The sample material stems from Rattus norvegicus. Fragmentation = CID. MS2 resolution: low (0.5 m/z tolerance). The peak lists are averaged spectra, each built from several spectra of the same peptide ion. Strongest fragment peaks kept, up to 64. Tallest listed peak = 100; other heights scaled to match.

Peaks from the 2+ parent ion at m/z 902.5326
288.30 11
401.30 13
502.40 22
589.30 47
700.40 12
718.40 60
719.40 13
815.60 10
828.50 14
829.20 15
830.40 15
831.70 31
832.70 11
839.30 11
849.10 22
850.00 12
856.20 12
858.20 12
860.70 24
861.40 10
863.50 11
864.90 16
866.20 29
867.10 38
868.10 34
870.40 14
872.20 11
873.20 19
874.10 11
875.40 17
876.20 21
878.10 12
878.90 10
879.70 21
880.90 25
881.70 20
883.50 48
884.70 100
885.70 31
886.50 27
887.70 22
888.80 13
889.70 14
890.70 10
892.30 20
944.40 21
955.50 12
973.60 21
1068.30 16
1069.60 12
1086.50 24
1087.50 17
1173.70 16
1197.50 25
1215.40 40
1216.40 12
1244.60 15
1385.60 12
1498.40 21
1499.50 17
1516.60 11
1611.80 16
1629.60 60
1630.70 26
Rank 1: FTIVVATQLLESTLLR 99%
Molecular formula: C83H142N20O24
Backbone bonds with an ion: 10 of 15
Source protein: NEDD8-activating enzyme E1 regulatory subunit (Nae1, Q9Z1A5)
Residues: 123-138
Organism: Rattus norvegicus
Order not fixed by the main ion series: T2-V5, T7-Q8, L15-R16
Labelled peaks:
288.30 11 y2
401.30 13 y3
502.40 22 y4
589.30 47 y5
700.40 12 y6-H2O
718.40 60 y6
719.40 13 y6 13C
815.60 10 n/a
828.50 14 n/a
829.20 15 y15(2+)
830.40 15 n/a
831.70 31 y7
832.70 11 y7 13C
839.30 11 n/a
849.10 22 n/a
850.00 12 n/a
856.20 12 n/a
858.20 12 n/a
860.70 24 n/a
861.40 10 n/a
863.50 11 n/a
864.90 16 n/a
866.20 29 n/a
867.10 38 n/a
868.10 34 n/a
870.40 14 n/a
872.20 11 n/a
873.20 19 n/a
874.10 11 n/a
875.40 17 n/a
876.20 21 n/a
878.10 12 n/a
878.90 10 n/a
879.70 21 n/a
880.90 25 n/a
881.70 20 n/a
883.50 48 n/a
884.70 100 n/a
885.70 31 n/a
886.50 27 n/a
887.70 22 n/a
888.80 13 n/a
889.70 14 n/a
890.70 10 n/a
892.30 20 n/a
944.40 21 y8
955.50 12 b9-H2O
973.60 21 b9
1068.30 16 n/a
1069.60 12 b10-NH3
1086.50 24 b10
1087.50 17 b10 13C
1173.70 16 y10
1197.50 25 n/a
1215.40 40 b11
1216.40 12 b11 13C
1244.60 15 y11
1385.60 12 b13-H2O
1498.40 21 n/a
1499.50 17 n/a
1516.60 11 n/a
1611.80 16 b15-H2O
1629.60 60 n/a
1630.70 26 n/a